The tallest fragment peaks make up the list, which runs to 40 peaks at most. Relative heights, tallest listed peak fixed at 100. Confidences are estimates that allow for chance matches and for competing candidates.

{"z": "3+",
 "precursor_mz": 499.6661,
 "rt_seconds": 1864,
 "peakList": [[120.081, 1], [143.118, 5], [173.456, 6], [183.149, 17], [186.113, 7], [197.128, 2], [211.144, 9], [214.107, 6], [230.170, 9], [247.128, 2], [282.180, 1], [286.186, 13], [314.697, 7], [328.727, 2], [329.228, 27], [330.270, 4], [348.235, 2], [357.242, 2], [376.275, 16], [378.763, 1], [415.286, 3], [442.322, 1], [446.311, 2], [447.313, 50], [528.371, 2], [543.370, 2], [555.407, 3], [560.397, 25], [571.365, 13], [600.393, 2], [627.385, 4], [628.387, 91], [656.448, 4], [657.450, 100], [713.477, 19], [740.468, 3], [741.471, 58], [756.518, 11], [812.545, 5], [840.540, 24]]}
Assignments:
  657.450 y4
  628.387 b3
  741.471 b4
  447.313 y2
  329.228 y4^2
  560.397 y3
  840.540 b5
  713.477 a4
  183.149 internal PL-CO
  376.275 y1
  286.186 b2^2
  571.365 b2
  756.518 y5
  230.170 whole tag
  211.144 internal PL
  314.697 b3^2
  812.545 a5
  543.370 a2
  197.128 internal VP
  600.393 a3
  378.763 y5^2
  282.180 internal PLA
Call: [TMT6plex]-LK[Succinyl]GIVPLAK[TMT6plex]
Confidence: 90%
Modifications: a TMT 6/10/11-plex tag on the N-terminus, succinylation on K2 and a TMT 6/10/11-plex tag on K9; Monoisotopic mass: 1495.9743 Da; Mass error: +1.4 ppm; Bond coverage: 7 of 8; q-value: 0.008; Source protein: Protein disulfide-isomerase A3 (PDIA3, P30101); Observed mass: 1495.976 Da

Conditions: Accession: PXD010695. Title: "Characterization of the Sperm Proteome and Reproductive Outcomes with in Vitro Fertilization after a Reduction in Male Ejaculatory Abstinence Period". The origin of the sample is Homo sapiens. Recorded for this sample: material: sperm from semen; clinical group: normal. Protease: trypsin. MS2 spectra: HCD, acquired on Orbitrap Fusion.